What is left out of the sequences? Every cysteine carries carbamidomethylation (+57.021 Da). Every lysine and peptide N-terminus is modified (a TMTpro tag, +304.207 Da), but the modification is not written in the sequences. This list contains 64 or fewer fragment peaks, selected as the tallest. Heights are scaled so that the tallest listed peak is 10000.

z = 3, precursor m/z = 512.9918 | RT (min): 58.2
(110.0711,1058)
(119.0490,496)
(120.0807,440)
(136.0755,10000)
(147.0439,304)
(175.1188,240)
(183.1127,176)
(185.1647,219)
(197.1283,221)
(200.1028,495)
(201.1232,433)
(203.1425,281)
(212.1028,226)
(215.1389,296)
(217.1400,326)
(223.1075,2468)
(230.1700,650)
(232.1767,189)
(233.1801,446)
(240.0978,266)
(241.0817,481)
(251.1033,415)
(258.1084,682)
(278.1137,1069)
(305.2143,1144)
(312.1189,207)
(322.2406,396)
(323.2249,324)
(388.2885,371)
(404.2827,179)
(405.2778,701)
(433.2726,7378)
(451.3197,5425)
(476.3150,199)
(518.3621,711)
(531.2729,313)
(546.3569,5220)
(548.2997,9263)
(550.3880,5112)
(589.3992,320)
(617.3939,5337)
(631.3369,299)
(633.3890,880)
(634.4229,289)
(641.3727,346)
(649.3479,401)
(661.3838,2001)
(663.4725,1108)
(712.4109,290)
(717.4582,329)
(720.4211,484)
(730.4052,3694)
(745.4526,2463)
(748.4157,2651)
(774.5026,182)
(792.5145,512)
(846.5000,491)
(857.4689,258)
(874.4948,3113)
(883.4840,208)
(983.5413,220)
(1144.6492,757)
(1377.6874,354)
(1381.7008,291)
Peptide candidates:
#1 QIAQEIVK (99%)
Protein: Kinase suppressor of ras 2 (Ksr2, M0RBD3)
Precursor neutral mass: 1535.954 Da
Interpreted peaks:
internal AQ: 200.1028
internal QE-H2O: 240.0978
internal QE: 258.1084
intact tag: 305.2143
a1: 405.2778
b1: 433.2726
y1: 451.3197
a2: 518.3621
b2: 546.3569
y2: 550.3880
a3: 589.3992
b3: 617.3939
y3: 663.4725
a4: 717.4582
b4: 745.4526
y4-H2O: 774.5026
y4: 792.5145
a5: 846.5000
b5-NH3: 857.4689
b5: 874.4948

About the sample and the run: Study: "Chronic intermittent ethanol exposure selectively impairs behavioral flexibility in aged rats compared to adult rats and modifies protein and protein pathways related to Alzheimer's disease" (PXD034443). Biological source: Rattus norvegicus. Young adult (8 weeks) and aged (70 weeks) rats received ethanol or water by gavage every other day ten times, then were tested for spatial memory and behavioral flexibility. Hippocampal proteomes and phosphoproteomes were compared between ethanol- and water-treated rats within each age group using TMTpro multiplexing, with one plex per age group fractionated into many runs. The sample: material: hippocampus; time: aged (70 weeks old at start); tmt mix: ethanol gavage and water gavage rats; fraction: 4. Digestion of the proteins employed trypsin. Spectra were acquired on Q Exactive HF.